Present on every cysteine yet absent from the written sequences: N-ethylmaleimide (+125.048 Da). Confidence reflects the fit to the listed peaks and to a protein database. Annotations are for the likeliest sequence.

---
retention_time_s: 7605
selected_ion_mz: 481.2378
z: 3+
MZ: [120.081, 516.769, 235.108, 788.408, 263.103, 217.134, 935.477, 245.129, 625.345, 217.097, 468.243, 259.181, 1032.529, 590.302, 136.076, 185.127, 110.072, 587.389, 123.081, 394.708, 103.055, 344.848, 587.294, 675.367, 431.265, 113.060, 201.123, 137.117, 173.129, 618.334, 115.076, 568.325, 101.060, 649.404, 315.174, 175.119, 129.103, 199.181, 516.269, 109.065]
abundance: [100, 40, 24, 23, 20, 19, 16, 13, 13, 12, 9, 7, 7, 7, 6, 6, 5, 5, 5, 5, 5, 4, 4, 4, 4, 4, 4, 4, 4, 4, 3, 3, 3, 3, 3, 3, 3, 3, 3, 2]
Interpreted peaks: 185.13 (y1) | 431.27 (y3) | 568.33 (y4) | 625.35 (y5) | 788.41 (y6) | 394.71 (y6++) | 935.48 (y7) | 468.24 (y7++) | 1032.53 (y8) | 516.77 (y8++) | 344.85 (y8+++) | 590.30 (y9++) | 263.10 (b2) | 235.11 (a2) | 217.13 (internal-FP-CO) | 245.13 (internal-FP) | 110.07 (imm. H) | 120.08 (imm. F) | 136.08 (imm. Y)
Proposed sequence: FDFPFYGHFVR(+10.01)
Reliability: 0.99
Modifications: a heavy SILAC label on R11 | Calculated monoisotopic mass: 1440.6854 Da | Mass error: +4.3 ppm | Explained intensity: 79% | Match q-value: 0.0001 | Neutral mass: 1440.692 Da

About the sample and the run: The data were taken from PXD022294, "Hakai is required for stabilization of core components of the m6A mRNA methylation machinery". The sample originates from Drosophila melanogaster. Sample conditions: strain: S2R+; material: cells; silac mix: Hakai knockdown (heavy) vs lacZ control knockdown (light), forward. Digested with trypsin. The fragmentation method was HCD, and the measurements were made on Q Exactive Plus.